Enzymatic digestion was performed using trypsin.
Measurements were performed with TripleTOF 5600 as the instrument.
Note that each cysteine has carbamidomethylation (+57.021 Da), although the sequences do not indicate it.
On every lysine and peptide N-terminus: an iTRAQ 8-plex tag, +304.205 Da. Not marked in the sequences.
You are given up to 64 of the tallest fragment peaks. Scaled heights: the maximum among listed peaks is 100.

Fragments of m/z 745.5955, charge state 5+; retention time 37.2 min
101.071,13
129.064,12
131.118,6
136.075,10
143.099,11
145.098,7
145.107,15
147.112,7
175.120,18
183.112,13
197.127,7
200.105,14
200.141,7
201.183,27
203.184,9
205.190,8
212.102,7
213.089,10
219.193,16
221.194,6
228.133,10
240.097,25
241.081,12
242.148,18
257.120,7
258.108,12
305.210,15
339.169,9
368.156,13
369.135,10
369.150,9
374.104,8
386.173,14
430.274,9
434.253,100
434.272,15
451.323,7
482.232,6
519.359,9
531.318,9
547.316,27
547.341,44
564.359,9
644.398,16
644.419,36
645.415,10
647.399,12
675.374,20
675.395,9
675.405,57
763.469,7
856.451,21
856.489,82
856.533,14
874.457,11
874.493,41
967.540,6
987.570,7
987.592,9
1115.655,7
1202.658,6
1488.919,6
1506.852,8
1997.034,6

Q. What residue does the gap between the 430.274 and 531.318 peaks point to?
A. The residue mass of threonine (T) is 101.048, which matches the gap of 101.044.

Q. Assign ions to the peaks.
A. 101.071 (Q immonium), 175.120 (y1), 305.210 (cleaved tag), 430.274 (y4), 434.253 (b1), 531.318 (y5), 547.341 (b2), 644.419 (y6), 647.399 (a3), 675.395 (b3), 856.489 (y8), 874.493 (b5), 987.570 (b6), 1115.655 (b7), 1506.852 (y11), 1997.034 (y15)

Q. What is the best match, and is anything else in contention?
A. ELQAQLQEQQVQVEM[+15.9949]DMSKPDLTAALR (prob. 85%); alternatively ELQAQLQEQQVQVEMDM[+15.9949]SKPDLTAALR (prob. 10%)
The fragments leave the site open.

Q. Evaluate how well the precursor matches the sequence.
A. Error in ppm: -0.6 (calculated m/z 745.5959).

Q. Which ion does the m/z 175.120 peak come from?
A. The signal at m/z 175.120 corresponds to y1, namely the last residue (R), charge 1+.

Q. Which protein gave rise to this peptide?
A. Desmin (DES, A0ABI7XZW9), residues 293 to 319.

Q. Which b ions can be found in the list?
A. b1, b2, b3, b5, b6 and b7.